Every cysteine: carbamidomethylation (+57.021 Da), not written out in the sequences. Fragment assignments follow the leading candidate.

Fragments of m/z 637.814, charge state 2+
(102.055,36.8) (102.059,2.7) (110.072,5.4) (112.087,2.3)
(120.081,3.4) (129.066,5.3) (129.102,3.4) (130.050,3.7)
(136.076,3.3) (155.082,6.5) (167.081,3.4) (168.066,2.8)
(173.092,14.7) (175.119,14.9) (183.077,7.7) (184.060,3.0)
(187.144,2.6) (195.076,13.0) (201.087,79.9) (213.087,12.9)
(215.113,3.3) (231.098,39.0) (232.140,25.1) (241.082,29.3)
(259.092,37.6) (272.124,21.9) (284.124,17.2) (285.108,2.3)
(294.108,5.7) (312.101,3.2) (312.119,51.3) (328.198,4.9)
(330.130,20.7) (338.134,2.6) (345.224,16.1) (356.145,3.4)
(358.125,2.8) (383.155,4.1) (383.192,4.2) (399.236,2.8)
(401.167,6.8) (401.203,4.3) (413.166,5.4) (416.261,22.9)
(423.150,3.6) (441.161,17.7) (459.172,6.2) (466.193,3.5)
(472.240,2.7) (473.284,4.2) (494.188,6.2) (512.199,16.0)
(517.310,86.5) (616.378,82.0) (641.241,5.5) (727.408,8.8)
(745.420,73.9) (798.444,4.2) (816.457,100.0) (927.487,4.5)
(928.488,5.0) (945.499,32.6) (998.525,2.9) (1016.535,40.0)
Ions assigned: 175.119 = y1 | 232.140 = y2 | 345.224 = y3 | 416.261 = y4 | 517.310 = y5 | 616.378 = y6 | 745.420 = y7 | 816.457 = y8 | 945.499 = y9 | 1016.535 = y10 | 259.092 = b2 | 330.130 = b3 | 459.172 = b4 | 215.113 = y2-NH3 | 328.198 = y3-NH3 | 399.236 = y4-NH3 | 727.408 = y7-H2O | 798.444 = y8-H2O | 927.487 = y9-H2O | 998.525 = y10-H2O | 241.082 = b2-H2O | 312.119 = b3-H2O | 441.161 = b4-H2O | 512.199 = b5-H2O | 641.241 = b6-H2O | 102.055 = a1 | 231.098 = a2 | 155.082 = internal-TA-H2O | 173.092 = internal-TA | 183.077 = internal-EA-H2O | 201.087 = internal-EA | 272.124 = internal-AEA | 401.167 = internal-EAEA | 401.203 = internal-AEVT | 112.087 = imm(R-NH3) | 928.488 = y9-H2O M+1
Match: EEAEAEVTALGR, secure
Modified residues: none; Matched intensity: 87%; Backbone bonds with an ion: 10 of 11; Protein: Tropomyosin alpha-3 chain (LOC127372349, A0A8P4G915); Organism: Dicentrarchus labrax

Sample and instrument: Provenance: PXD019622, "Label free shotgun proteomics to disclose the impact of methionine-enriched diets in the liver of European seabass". Material from Dicentrarchus labrax was analysed. Experimental condition: material: liver; time: 85 days of feeding. Protease for the digest: trypsin. Spectra from Q Exactive.